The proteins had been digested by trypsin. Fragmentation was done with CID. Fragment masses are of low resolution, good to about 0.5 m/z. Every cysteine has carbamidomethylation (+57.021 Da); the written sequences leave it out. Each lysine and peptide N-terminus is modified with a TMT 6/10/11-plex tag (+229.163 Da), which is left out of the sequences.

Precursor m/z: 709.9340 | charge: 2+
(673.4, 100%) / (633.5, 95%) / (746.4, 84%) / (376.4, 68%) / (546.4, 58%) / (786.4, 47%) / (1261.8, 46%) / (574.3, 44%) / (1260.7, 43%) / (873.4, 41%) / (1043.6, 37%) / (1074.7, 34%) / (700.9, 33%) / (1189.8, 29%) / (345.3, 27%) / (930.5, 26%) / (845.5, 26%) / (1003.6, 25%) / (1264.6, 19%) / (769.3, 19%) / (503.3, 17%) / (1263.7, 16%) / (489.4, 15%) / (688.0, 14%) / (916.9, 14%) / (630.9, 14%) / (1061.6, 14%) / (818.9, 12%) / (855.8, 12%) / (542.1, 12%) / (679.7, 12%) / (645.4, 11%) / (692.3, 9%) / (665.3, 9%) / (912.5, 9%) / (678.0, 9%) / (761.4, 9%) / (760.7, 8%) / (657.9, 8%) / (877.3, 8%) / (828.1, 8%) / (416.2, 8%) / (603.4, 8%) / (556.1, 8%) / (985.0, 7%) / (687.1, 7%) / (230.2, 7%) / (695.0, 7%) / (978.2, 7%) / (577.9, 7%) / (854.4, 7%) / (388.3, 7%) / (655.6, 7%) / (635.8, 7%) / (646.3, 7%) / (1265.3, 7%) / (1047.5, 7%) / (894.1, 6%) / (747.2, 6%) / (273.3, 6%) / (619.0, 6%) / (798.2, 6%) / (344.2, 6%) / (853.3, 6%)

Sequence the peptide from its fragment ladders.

Precursor m/z = 709.9340, charge = 2+, neutral mass = 1417.853 Da.

Here is the y series, read from the C-terminus and starting from water plus a proton (19.018):
y1 376.4: +357.4 = K(+229.16)
y2 489.4: +113.0 = L/I
y3 546.4: +57.0 = G
y4 633.5: +87.1 = S
y5 746.4: +112.9 = L/I
y6 845.5: +99.1 = V
y8 1003.6: +158.1 = tentatively A + S, or G + T, order unknown
y9 1074.7: +71.1 = A
Remaining mass between the last y ion and MH+: 344.2 = D with the terminal +229.16

b ladder from the N-terminus, baseline proton = 1.007:
b1 345.3: +344.3 = D with the terminal +229.16
b2 416.2: +70.9 = A
b3 503.3: +87.1 = S
b4 574.3: +71.0 = A
b5 673.4: +99.1 = V
b6 786.4: +113.0 = L/I
b7 873.4: +87.0 = S
b8 930.5: +57.1 = G
b9 1043.6: +113.1 = L/I
MH+ less water exceeds the last b ion by 357.3, corresponding to K(+229.16)

DASAVLSGIK matches; calculated mass 1417.855 Da. These steps cannot tell L from I.

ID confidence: almost certain, 99%
Ion assignments: [(673.4, "b(5)"), (633.5, "y(4)"), (746.4, "y(5)"), (376.4, "y(1)"), (546.4, "y(3)"), (786.4, "b(6)"), (574.3, "b(4)"), (873.4, "b(7)"), (1043.6, "b(9)"), (1074.7, "y(9)"), (700.9, "precursor-18^2+"), (345.3, "b(1)"), (930.5, "b(8)"), (845.5, "y(6)"), (1003.6, "y(8)"), (503.3, "b(3)"), (489.4, "y(2)"), (912.5, "b(8)-18"), (416.2, "b(2)"), (556.1, "b(4)-18"), (388.3, "a(2)")]